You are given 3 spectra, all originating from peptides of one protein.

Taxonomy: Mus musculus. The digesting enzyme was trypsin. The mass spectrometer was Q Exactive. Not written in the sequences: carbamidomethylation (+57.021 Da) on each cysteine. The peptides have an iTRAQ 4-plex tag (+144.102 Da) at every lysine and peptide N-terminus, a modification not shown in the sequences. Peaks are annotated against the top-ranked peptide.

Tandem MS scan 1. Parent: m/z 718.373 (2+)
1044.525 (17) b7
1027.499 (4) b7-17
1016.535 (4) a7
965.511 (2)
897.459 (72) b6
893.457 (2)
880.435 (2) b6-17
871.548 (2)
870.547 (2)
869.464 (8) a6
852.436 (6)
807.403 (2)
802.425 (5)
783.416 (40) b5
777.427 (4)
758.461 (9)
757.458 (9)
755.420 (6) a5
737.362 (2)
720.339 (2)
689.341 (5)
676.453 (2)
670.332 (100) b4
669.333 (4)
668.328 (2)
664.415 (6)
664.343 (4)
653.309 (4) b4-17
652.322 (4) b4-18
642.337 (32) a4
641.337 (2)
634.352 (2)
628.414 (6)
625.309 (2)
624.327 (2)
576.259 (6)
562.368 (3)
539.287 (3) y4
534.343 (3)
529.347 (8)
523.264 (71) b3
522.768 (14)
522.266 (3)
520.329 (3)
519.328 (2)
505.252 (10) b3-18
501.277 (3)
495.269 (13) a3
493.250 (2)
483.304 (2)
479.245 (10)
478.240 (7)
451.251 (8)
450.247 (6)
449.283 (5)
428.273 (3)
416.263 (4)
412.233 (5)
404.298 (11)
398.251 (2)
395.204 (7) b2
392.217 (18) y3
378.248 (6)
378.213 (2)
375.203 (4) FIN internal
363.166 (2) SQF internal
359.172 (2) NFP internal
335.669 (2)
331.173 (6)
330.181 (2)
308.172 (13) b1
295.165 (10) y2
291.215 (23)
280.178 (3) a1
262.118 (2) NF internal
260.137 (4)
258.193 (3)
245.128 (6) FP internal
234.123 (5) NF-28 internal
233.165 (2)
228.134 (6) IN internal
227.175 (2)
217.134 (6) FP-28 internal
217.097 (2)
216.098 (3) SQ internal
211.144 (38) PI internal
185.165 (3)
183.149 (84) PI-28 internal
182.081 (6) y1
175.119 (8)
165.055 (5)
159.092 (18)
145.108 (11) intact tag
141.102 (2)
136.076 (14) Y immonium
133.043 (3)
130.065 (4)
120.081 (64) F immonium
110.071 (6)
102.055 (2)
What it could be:
1. YSQFINFPIY	confident

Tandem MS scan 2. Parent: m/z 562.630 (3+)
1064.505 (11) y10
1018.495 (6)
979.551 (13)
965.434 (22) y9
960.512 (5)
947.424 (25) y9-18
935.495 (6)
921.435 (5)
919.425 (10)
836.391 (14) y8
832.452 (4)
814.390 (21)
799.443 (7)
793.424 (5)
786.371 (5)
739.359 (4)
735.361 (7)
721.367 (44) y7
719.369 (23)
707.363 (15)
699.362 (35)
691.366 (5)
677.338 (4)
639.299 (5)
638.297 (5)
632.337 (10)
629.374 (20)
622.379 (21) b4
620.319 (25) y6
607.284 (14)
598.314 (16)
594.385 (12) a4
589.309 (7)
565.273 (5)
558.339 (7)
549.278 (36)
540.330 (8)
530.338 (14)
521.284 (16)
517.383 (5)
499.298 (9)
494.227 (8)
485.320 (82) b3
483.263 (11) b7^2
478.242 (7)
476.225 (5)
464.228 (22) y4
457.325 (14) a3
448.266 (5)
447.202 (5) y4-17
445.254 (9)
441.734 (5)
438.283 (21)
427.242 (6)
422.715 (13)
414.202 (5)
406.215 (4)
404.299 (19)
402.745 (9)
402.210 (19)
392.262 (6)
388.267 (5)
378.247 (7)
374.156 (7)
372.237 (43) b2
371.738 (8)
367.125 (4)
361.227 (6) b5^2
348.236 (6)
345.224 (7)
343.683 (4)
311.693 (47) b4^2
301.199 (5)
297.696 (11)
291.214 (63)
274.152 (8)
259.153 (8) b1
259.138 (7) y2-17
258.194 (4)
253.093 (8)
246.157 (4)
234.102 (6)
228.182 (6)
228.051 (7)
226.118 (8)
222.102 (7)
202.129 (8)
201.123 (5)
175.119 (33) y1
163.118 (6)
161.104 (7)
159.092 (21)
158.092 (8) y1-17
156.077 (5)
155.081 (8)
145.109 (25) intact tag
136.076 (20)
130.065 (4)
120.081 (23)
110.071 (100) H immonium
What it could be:
1. NLLHVT[Formyl]DTGVGMTR	probable

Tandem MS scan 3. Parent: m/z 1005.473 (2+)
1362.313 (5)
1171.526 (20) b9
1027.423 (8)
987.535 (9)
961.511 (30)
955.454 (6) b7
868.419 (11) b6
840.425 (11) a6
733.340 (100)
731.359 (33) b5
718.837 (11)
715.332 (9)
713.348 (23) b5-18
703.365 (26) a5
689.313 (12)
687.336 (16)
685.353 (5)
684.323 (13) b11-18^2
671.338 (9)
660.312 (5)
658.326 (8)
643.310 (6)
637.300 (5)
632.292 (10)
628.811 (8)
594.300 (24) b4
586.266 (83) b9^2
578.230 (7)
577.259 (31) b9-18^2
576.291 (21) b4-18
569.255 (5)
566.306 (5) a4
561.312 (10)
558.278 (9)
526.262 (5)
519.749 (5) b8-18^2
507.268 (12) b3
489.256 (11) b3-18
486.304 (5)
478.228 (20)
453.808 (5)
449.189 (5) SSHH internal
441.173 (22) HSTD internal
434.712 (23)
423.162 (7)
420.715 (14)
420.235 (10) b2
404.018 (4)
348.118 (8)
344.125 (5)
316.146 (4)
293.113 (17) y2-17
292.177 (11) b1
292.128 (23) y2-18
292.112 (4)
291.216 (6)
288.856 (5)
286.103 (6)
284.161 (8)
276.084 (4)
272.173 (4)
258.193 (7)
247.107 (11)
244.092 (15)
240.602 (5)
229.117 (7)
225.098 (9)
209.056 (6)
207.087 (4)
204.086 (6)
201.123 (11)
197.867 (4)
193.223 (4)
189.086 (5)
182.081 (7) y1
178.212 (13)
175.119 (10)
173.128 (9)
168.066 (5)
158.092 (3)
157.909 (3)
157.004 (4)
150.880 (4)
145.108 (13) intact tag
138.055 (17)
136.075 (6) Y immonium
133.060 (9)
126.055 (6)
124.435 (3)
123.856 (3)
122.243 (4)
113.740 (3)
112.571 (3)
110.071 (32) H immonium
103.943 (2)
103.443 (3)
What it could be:
1. FQSSHHSTDITSLDQY	confident

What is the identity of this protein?
Endoplasmin (Hsp90b1, P08113).

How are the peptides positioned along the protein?
NLLHVTDTGVGMTR (143-156), YSQFINFPIY (271-280), FQSSHHSTDITSLDQY (512-527).

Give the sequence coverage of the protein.
They account for 40 of the protein's 802 residues (5%).